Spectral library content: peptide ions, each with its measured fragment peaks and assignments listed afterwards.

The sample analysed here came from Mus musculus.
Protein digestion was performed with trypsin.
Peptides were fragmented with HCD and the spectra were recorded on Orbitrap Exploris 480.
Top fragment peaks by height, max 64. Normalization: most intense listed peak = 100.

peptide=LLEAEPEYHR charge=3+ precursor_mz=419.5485
110.071 [24] [imm(H)]
119.049 [8]
120.081 [26]
127.086 [7]
129.102 [27]
130.086 [12]
136.076 [100] [imm(Y)]
141.102 [5]
147.113 [18]
155.081 [9]
159.092 [6]
170.060 [6]
173.092 [8]
175.119 [36] [y1+]
181.061 [7]
183.077 [4]
183.112 [10]
197.128 [6]
199.071 [5]
199.180 [13] [a2+]
200.139 [6]
201.086 [5]
201.122 [5]
204.135 [6]
209.140 [6]
215.139 [20]
217.081 [12]
226.118 [8]
228.134 [17]
233.092 [8]
233.164 [7]
237.134 [18]
243.133 [16]
245.076 [9]
251.102 [9]
269.009 [12]
279.098 [7]
295.151 [5] [y2-NH3+]
312.178 [19] [y2+]
336.203 [6]
339.207 [5]
351.172 [8] [y5++]
354.713 [12]
361.207 [7]
366.177 [8]
383.221 [6]
411.247 [28]
475.241 [8] [y3+]
497.282 [18]
498.281 [29]
524.331 [14]
570.327 [6]
580.282 [15]
594.321 [7]
597.335 [16]
604.279 [6] [y4+]
611.362 [36]
693.366 [6]
701.337 [23] [y5+]
708.409 [15]
725.413 [6]
726.378 [14]
765.437 [12]
852.466 [10]
P(correct): 99%